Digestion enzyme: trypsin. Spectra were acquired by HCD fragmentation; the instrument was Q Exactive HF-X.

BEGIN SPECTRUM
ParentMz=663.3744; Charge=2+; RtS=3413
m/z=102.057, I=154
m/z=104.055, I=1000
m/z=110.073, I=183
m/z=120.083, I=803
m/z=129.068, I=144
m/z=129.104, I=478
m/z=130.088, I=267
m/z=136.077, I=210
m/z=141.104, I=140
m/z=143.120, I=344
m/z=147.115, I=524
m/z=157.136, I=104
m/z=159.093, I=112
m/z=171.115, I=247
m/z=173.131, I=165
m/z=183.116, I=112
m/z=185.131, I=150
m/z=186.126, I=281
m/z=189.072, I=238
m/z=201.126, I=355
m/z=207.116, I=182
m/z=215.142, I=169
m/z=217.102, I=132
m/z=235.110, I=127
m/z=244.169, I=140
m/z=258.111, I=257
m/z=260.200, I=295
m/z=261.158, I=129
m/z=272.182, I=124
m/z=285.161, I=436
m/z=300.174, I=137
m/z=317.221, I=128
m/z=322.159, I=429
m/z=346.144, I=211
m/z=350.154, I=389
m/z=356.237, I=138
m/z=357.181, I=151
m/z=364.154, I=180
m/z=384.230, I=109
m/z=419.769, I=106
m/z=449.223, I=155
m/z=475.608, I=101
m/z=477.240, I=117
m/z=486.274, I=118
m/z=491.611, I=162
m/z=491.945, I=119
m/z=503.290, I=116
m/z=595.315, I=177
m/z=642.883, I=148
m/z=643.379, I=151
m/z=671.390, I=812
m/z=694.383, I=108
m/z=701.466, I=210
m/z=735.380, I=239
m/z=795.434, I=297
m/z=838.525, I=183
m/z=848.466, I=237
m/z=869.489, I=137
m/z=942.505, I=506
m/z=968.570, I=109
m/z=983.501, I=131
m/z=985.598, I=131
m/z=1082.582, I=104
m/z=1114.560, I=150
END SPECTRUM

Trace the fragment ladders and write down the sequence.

For precursor m/z 663.3744 and charge 2+: neutral mass 1324.734 Da.

y series read C-terminus first; origin at water plus a proton (19.018):
y1 147.115: +128.097 = K
y2 260.200: +113.085 = L/I
y3 317.221: +57.021 = G
y5 595.315: +278.094 = perhaps D + Y, or F + M, or M + M(+15.99) (order unknown)
y6 694.383: +99.068 = V
y7 795.434: +101.051 = T
y8 942.505: +147.071 = F
From the final y ion to the full peptide (MH+): 383.24 = a stretch of undetermined residues

The b series goes from the N-terminus, and its starting value is a proton (1.007):
b2 171.115: +170.108 = perhaps A + V, or G + L/I (order unknown)
b3 285.161: +114.046 = N
b4 384.230: +99.069 = V

Together the steps give [gap 170.108]NVFTV[gap 278.094]GLK, with each open stretch written as its mass. Mass does not tell L from I, so L stands for either.

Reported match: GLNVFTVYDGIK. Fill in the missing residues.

170.108: GL, 170.106 by calculation
278.094: YD, 278.090 by calculation
The whole peptide comes to 1324.703 Da, against 1324.734 measured.

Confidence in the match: 90%
Matched peaks:
* 147.115 = y1
* 260.200 = y2
* 317.221 = y3
* 595.315 = y5
* 694.383 = y6
* 795.434 = y7
* 942.505 = y8
* 171.115 = b2
* 285.161 = b3
* 384.230 = b4
* 129.104 = y1-H2O
* 130.088 = y1-NH3
* 143.120 = a2
* 120.083 = imm F
* 136.077 = imm Y